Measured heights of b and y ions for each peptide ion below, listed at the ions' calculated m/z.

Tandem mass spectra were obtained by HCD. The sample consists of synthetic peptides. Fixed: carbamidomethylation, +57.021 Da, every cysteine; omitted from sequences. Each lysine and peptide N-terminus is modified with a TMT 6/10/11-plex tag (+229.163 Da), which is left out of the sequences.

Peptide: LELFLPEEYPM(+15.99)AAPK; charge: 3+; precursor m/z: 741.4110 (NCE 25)
> 430.249|999 y6^2
> 845.533|519 b5
> 473.328|509 y2
> 1363.735|410 b9
> 859.491|310 y6
> 1200.671|230 b8
> 544.366|120 y3
> 615.403|120 y4
> 511.781|110 y7^2
> 732.449|100 b4
> 1071.629|60 b7
> 689.350|40 y10^2
> 762.438|40 y5
> 376.276|30 y1
> 585.381|20 b3
> 381.723|10 y5^2
> 1022.554|10 y7

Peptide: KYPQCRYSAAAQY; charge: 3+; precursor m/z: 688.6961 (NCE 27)
> 877.974|999 b11^2
> 182.081|756 y1
> 842.456|648 b10^2
> 942.004|540 b12^2
> 375.749|405 b2^2
> 310.140|351 y2
> 806.937|189 b9^2
> 294.218|162 b1^2
> 381.177|108 y3
> 488.305|81 b4^2
> 657.798|81 y11^2
> 424.276|54 b3^2
> 587.428|54 b1
> 646.371|54 b6^2
> 750.491|54 b2
> 771.419|54 b8^2
> 1314.590|54 y11
> 568.320|27 b5^2

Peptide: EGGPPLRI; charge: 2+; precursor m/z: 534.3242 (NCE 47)
> 473.256|999 b3
> 570.308|110 b4
> 709.436|90 y7
> 359.213|70 b1
> 416.234|70 b2
> 288.203|30 y2
> 595.393|20 y5
> 132.102|10 y1
> 468.777|10 b7^2
> 652.414|10 y6
> 667.361|10 b5

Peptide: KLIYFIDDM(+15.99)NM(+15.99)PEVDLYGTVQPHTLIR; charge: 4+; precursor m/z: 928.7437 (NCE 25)
> 937.993|999 b11^2
> 736.446|500 y6
> 864.505|500 y7
> 1121.643|500 y10
> 1284.706|333 y11
> 919.494|166 y16^2
> 1158.089|166 b15^2
> 1214.631|166 b16^2

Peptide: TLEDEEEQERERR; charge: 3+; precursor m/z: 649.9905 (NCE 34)
> 175.119|999 y1
> 688.371|539 b4
> 887.426|529 b12^2
> 630.800|290 y9^2
> 809.376|240 y12^2
> 437.236|150 y6^2
> 573.345|150 b3
> 817.414|140 b5
> 946.457|140 b6
> 331.220|130 y2
> 501.757|120 y7^2
> 566.279|70 y8^2
> 744.854|70 b10^2
> 1075.499|70 b7
> 308.686|60 y4^2
> 444.302|40 b2
> 1332.600|40 b9

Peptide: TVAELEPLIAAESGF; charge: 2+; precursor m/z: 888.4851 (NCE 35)
> 872.493|999 b6
> 1082.630|290 b8
> 630.366|260 b4
> 743.450|240 b5
> 166.086|110 y1
> 501.323|70 b3
> 223.108|60 y2
> 430.286|60 b2
> 969.545|60 b7
> 310.140|50 y3
> 1195.714|50 b9
> 331.218|30 b1
> 1266.751|30 b10